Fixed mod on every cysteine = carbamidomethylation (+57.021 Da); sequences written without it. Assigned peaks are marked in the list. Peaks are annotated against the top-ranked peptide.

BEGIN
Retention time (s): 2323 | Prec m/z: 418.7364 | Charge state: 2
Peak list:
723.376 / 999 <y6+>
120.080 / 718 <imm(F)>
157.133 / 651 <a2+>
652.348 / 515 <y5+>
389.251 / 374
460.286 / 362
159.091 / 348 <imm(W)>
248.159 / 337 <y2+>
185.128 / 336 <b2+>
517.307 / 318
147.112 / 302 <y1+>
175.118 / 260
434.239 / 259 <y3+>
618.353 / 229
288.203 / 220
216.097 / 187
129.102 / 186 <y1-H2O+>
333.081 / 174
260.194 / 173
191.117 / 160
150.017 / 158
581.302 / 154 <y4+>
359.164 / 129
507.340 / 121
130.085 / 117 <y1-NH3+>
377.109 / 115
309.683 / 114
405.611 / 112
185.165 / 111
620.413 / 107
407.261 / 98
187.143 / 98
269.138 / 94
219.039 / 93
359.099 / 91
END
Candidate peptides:
1. IAAFWTK | 0.99
PTMs: none; Chemical formula: C42H61N9O9; Monoisotopic mass: 835.4592 Da; Protein: VPS35 endosomal protein sorting factor-like (CELE_F26G1.1, Q19833); Position in protein: 40-46; Protein's organism: Caenorhabditis elegans; Neutral mass: 835.458 Da

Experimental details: organism=Caenorhabditis elegans. The digestion used trypsin. The instrument in this experiment was Orbitrap Exploris 480; ions were fragmented by HCD.